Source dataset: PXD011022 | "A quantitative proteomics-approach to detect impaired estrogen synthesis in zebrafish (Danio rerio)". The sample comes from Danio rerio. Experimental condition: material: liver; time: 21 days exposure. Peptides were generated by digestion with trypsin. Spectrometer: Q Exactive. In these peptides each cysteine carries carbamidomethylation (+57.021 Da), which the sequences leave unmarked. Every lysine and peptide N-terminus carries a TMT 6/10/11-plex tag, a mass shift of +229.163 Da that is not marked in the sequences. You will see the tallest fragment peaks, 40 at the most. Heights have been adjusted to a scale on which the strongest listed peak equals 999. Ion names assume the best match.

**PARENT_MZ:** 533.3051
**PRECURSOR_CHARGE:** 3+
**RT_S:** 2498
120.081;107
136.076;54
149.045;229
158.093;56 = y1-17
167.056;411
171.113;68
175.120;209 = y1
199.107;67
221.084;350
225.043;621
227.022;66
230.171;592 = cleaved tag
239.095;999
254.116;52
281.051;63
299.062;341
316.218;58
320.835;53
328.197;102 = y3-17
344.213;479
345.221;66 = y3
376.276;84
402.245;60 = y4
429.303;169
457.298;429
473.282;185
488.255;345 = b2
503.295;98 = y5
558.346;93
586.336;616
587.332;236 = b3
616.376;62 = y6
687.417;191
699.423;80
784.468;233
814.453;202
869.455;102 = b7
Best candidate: EEVPAGGIITGIGR
Certainty: near certain
Modified residues: only the fixed ones
Calculated mass: 1596.9038 Da
Share of listed intensity explained: 23%
Protein: Methylcrotonoyl-CoA carboxylase beta chain, mitochondrial (mccc2, Q6NWI5)
Residues: 115-128
Organism: Danio rerio
Precursor neutral mass: 1596.893 Da
Order not shown by the fragments: E1-E2, P4-G7, I12-G13